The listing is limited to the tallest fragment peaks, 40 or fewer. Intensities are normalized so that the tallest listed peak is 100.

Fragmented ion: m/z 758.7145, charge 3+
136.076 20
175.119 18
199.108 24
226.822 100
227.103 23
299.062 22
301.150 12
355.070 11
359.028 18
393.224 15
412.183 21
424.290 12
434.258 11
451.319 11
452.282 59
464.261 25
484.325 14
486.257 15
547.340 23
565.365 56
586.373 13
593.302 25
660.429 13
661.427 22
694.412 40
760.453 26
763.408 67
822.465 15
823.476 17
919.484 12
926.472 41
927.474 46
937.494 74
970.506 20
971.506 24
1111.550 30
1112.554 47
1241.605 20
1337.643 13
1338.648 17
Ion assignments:
* 937.494 = b5
* 763.408 = y7
* 452.282 = b1
* 565.365 = b2
* 927.474 = y8 13C
* 926.472 = y8
* 694.412 = b3
* 1111.550 = y10
* 464.261 = y4
* 593.302 = y5
* 199.108 = int. PE-28
* 227.103 = int. PE
* 412.183 = int. PEGQ
* 136.076 = immonium Y
* 175.119 = y1
* 1338.648 = y12 13C
* 822.465 = b4
* 393.224 = y3
* 1337.643 = y12
* 919.484 = b5-18
* 424.290 = a1
Hits:
1. (tmtpro)-FIEQDPEGQYGLEAAFR (99%)
Modifications: a TMTpro tag on the N-terminus
Chemical formula: C97[13C]7H153N23[15N]2O32
Theoretical neutral mass: 2273.1289 Da
Error: -3.2 ppm
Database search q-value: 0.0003
Stretches of unproven order: P6-E7, G8-Q9, G11-L12, A15-F16

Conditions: The protease used was trypsin. Tandem mass spectra were obtained on Orbitrap Fusion Lumos.